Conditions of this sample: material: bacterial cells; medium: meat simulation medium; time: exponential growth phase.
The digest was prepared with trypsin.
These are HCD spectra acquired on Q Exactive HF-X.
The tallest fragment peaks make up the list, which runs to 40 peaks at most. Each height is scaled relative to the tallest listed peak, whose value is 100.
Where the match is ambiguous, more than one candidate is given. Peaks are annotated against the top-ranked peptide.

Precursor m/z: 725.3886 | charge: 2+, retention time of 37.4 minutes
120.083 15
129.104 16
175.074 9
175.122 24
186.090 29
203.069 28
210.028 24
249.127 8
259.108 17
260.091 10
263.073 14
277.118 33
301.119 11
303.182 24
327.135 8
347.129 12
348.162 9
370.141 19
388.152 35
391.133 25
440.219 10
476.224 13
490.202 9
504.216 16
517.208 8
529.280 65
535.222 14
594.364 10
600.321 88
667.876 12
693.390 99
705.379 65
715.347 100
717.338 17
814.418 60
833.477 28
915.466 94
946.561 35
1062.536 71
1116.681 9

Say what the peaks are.
693.390,parent-CH4SO 2+
705.379,y6
946.561,y8
833.477,y7
391.133,b4
175.122,y1
504.216,b5
263.073,b2
476.224,a5
667.876,y12 2+
440.219,b5-CH4SO
594.364,y11 2+
1116.681,y10
327.135,b4-CH4SO

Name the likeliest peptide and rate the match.
DM(+15.99)AGILKPQAAYR (prob. 99%)
Probable co-eluting peptide: SDGQFTVDAPEQR, charge 2, m/z 725.34; its peaks: b2 203.069, b3 260.091, y2 303.182, b4 388.152, y4 529.280, b5 535.222, y5 600.321, y6 715.347, y7 814.418, y8 915.466, y9 1062.536